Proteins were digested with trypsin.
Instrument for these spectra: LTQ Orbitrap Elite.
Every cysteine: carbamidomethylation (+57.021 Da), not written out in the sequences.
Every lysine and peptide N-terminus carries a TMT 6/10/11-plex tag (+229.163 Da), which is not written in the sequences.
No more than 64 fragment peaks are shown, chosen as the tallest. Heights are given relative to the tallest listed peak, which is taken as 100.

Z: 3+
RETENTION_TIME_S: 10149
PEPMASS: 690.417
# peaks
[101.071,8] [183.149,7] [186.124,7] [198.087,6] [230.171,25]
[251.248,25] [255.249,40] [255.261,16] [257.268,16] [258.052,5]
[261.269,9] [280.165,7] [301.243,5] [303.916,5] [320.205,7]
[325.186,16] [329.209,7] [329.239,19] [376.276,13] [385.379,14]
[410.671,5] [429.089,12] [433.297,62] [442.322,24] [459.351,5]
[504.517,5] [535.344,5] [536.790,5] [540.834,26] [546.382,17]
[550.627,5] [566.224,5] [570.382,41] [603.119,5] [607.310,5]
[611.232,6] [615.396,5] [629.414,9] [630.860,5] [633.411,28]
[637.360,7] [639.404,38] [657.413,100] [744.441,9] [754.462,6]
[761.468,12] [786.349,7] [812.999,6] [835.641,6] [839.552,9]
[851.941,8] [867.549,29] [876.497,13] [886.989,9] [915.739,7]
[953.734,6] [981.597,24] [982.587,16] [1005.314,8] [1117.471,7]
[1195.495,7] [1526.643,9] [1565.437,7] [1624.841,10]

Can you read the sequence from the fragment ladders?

In neutral form, the 3+ precursor at m/z 690.417 has a mass of 2068.229 Da.

With water plus a proton (19.018) as the starting point, the y ladder from the C-terminus reads:
y1 376.276: +357.258 = K(+229.16)
y2 433.297: +57.021 = G
y3 546.382: +113.085 = L/I
y4 633.411: +87.029 = S
y5 761.468: +128.057 = Q
y6 876.497: +115.029 = D
MH+ - last y ion: 1192.74 = a stretch of undetermined residues

Take a proton (1.007) as the start and read the b series from the N-terminus:
b1 329.239: +328.232 = V with the terminal +229.16
b2 442.322: +113.083 = L/I
b3 570.382: +128.060 = Q
b4 657.413: +87.031 = S
b5 754.462: +97.049 = P
b6 867.549: +113.087 = L/I
b7 981.597: +114.048 = N

Across the two ladders, b 981.597 to the complement of y 876.497: 212.15 = a gap consistent with L/I + V

Sequence with mass gaps: VLQSPLN[212.15 Da]DQSLGK. L = Leu or Ile.

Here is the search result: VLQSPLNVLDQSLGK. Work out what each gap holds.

The gap of 212.15 is VL, calculated 212.152.
Calculated mass 2068.230 Da; observed 2068.229 Da.

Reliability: high, 99%
Fragment annotation: 376.276 y1, 433.297 y2, 546.382 y3, 633.411 y4, 761.468 y5, 876.497 y6, 329.239 b1, 442.322 b2, 570.382 b3, 657.413 b4, 754.462 b5, 867.549 b6, 981.597 b7, 615.396 y4-H2O, 744.441 y5-NH3, 639.404 b4-H2O, 301.243 a1, 629.414 a4, 839.552 a6, 325.186 internal-PLN, 101.071 immonium Q, 230.171 intact tag